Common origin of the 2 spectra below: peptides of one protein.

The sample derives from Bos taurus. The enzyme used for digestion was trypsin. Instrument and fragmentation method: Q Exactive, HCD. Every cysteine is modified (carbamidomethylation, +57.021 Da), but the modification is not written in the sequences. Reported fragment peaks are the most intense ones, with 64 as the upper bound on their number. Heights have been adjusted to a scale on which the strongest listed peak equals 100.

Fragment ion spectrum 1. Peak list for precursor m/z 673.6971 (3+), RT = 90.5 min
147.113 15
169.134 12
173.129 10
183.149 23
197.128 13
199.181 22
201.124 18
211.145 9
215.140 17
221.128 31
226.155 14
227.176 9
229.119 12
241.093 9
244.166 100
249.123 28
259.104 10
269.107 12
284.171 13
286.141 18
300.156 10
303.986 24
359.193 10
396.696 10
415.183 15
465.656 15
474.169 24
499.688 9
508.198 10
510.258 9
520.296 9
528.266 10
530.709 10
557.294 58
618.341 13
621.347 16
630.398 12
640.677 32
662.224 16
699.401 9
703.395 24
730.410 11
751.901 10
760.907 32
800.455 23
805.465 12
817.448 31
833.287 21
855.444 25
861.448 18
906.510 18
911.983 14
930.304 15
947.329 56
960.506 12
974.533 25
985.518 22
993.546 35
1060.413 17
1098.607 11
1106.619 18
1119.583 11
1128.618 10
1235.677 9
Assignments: y2 at 244.166, y18^3 at 640.677, y16^2 at 855.444, y7 at 800.455, y1 at 147.113, y17^2 at 911.983, y2-H2O at 226.155, b2 at 197.128, y18^2 at 960.506, a2 at 169.134, y11 at 1128.618, y3 at 359.193, b10^2 at 510.258, y6 at 699.401
Shortlist:
1. VPIDVTHEGASLTNLLDPK, near certain

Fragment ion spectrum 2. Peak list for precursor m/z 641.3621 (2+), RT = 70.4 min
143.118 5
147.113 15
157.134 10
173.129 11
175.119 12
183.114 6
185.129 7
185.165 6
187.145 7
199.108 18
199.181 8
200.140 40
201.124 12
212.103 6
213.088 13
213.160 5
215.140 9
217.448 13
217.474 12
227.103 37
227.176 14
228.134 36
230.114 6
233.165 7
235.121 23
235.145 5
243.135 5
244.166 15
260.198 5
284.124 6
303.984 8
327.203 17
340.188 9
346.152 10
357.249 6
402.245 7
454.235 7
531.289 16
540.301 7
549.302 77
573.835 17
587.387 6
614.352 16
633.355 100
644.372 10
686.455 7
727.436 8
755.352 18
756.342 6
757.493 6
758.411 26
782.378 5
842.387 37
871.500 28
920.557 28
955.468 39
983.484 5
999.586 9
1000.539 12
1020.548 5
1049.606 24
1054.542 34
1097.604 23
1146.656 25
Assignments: y9^2 at 549.302, y7 at 871.500, y6 at 758.411, y9 at 1097.604, y4 at 531.289, y8 at 1000.539, y1 at 175.119, a2 at 157.134, y5 at 644.372, internal PEL at 340.188, y9-H2O^2 at 540.301, y3 at 402.245, b2 at 185.129
Shortlist:
1. IAPELNIELNR, near certain
Probably mixed in: HPEYAVSVLLR (2+), giving b2 at 235.121, y5 at 587.387, y6 at 686.455, y7 at 757.493, y8 at 920.557, y9 at 1049.606, y10 at 1146.656

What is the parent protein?
Crystallin beta-gamma domain containing 3 (CRYBG3, G3MZ11).